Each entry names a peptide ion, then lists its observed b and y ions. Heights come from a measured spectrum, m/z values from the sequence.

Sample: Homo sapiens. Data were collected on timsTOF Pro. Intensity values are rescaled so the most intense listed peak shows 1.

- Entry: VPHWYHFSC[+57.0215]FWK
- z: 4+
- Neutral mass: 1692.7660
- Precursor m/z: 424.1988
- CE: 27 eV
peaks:
333.192 0.590 (y2);
334.187 0.526 (b3);
364.165 0.308 (y5++);
480.261 1.000 (y3);
484.232 0.551 (b7++);
506.229 0.782 (y7++);
587.761 0.885 (y8++);
640.291 0.269 (y4);
683.330 0.269 (b5);
727.323 0.333 (y5);
1011.451 0.731 (y7)

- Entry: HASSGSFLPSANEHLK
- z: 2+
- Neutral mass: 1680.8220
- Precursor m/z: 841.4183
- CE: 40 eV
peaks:
260.197 0.512 (y2);
296.135 0.869 (b3);
383.167 0.131 (b4);
397.256 0.833 (y3);
440.189 0.667 (b5);
526.298 0.762 (y4);
527.221 0.595 (b6);
640.341 0.857 (y5);
674.289 0.571 (b7);
711.378 0.476 (y6);
787.373 0.774 (b8);
884.426 0.357 (b9);
895.463 1.000 (y8);
1008.547 0.262 (y9);
1042.495 0.286 (b11);
1155.616 0.357 (y10);
1242.648 0.262 (y11);
1386.701 0.274 (y13)

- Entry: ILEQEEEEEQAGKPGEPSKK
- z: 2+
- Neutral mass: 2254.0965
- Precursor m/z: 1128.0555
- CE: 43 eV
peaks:
356.218 0.895 (b3);
459.293 0.631 (y4);
484.277 0.684 (b4);
613.319 0.842 (b5);
742.362 0.175 (b6);
742.409 0.421 (y7);
870.504 0.438 (y8);
927.526 0.211 (y9);
998.563 0.193 (y10);
1126.621 0.175 (y11);
1129.490 1.000 (b9);
1328.585 0.526 (b11)

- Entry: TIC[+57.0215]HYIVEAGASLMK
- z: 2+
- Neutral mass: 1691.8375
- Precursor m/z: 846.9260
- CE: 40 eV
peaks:
375.170 0.120 (b3);
391.237 0.675 (y3);
512.229 0.855 (b4);
675.292 1.000 (b5);
677.365 0.289 (y7);
788.376 0.241 (b6);
806.408 0.422 (y8);
887.444 0.747 (b7);
905.476 0.120 (y9);
1016.487 0.120 (b8);
1181.623 0.133 (y11);
1302.615 0.650 (b12);
1478.713 0.337 (y13)

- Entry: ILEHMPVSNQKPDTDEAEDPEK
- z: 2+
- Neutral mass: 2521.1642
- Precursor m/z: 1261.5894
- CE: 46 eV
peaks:
356.218 0.797 (b3);
373.208 0.494 (y3);
488.235 0.519 (y4);
624.317 0.595 (b5);
817.357 1.000 (y7);
820.439 0.557 (b7);
1033.432 0.316 (y9);
1245.512 0.127 (y11)

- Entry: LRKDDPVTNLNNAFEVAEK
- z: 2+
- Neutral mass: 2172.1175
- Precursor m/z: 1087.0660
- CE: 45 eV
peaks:
446.261 0.836 (y4);
513.314 0.524 (b4);
575.304 0.771 (y5);
628.341 1.000 (b5);
824.462 0.803 (b7);
907.452 0.377 (y8);
925.510 0.738 (b8);
1545.791 0.394 (y14);
1660.818 0.394 (y15)

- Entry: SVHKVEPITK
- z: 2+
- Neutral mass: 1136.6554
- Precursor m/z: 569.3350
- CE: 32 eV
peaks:
248.160 1.000 (y2);
324.167 0.842 (b3);
361.245 0.292 (y3);
452.262 0.713 (b4);
458.297 0.813 (y4);
551.330 0.702 (b5);
587.340 0.479 (y5);
680.373 0.988 (b6);
686.408 0.415 (y6);
777.425 0.386 (b7);
814.503 0.924 (y7);
890.509 0.889 (b8);
951.562 0.474 (y8);
991.557 0.316 (b9)

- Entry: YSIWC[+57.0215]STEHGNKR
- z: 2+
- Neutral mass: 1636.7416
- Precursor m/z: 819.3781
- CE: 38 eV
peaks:
303.214 0.424 (y2);
364.187 0.341 (b3);
417.257 0.612 (y3);
474.278 0.847 (y4);
550.266 0.765 (b4);
611.337 0.482 (y5);
710.297 0.294 (b5);
740.380 0.482 (y6);
797.329 1.000 (b6);
841.427 0.824 (y7);
928.460 0.271 (y8);
1088.490 0.577 (y9);
1164.478 0.259 (b9);
1274.569 0.294 (y10);
1335.542 0.118 (b11)

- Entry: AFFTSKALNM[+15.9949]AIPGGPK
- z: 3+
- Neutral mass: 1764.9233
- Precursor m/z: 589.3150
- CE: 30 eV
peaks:
244.166 0.653 (y2);
284.676 0.907 (y6++);
358.208 0.573 (y4);
467.229 0.640 (b4);
564.281 0.293 (b10++);
568.345 0.987 (y6);
599.800 0.960 (b11++);
639.382 0.747 (y7);
704.868 0.920 (b13++);
753.393 0.440 (b7);
761.890 0.894 (b15++);
774.416 0.280 (y15++);
1127.555 0.133 (b10);
1198.593 1.000 (b11)

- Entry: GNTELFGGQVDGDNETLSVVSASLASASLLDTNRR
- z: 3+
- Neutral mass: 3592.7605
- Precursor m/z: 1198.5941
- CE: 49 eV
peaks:
273.119 0.465 (b3);
402.162 0.570 (b4);
515.246 0.314 (b5);
523.291 0.360 (y9++);
546.311 0.128 (y4);
566.807 0.896 (y10++);
602.326 0.279 (y11++);
658.868 0.116 (y12++);
661.338 0.302 (y5);
662.314 0.140 (b6);
702.384 0.512 (y13++);
719.336 0.302 (b7);
737.902 0.674 (y14++);
781.418 0.477 (y15++);
904.416 0.419 (b9);
924.003 0.267 (y18++);
1003.484 0.279 (b10);
1031.069 0.535 (y20++);
1152.611 0.326 (y22++);
1238.635 0.279 (y24++);
1296.149 0.279 (y25++);
1345.683 0.395 (y26++);
1409.713 0.407 (y27++);
1466.734 1.000 (y29++);
1540.268 0.279 (y30++)

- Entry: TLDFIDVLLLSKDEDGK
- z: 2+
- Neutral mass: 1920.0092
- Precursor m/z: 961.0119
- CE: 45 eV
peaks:
204.134 0.126 (y2);
215.139 0.421 (b2);
319.161 0.323 (y3);
330.166 0.350 (b3);
448.204 0.060 (y4);
477.234 0.377 (b4);
563.231 1.000 (y5);
590.318 0.317 (b5);
691.326 0.164 (y6);
705.345 0.546 (b6);
778.358 0.120 (y7);
804.414 0.301 (b7);
891.442 0.273 (y8);
917.498 0.126 (b8);
1004.526 0.328 (y9);
1117.610 0.115 (y10);
1216.678 0.120 (y11);
1331.705 0.257 (y12);
1444.789 0.153 (y13)

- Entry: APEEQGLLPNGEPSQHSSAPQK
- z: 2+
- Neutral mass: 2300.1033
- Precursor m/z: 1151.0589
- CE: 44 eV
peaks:
372.224 0.684 (y3);
555.241 0.316 (b5);
612.262 0.304 (b6);
725.346 1.000 (b7);
838.430 0.342 (b8);
1235.590 0.127 (b12);
1463.687 0.127 (y14)

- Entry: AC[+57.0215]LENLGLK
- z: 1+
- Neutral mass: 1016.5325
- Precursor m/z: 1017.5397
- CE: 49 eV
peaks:
232.075 0.143 (b2);
317.218 0.571 (y3);
345.159 0.428 (b3);
430.302 0.800 (y4);
474.202 0.343 (b4);
544.345 0.786 (y5);
588.245 0.671 (b5);
673.388 0.600 (y6);
701.329 0.714 (b6);
758.350 0.400 (b7);
786.472 1.000 (y7);
871.434 0.729 (b8);
946.503 0.186 (y8)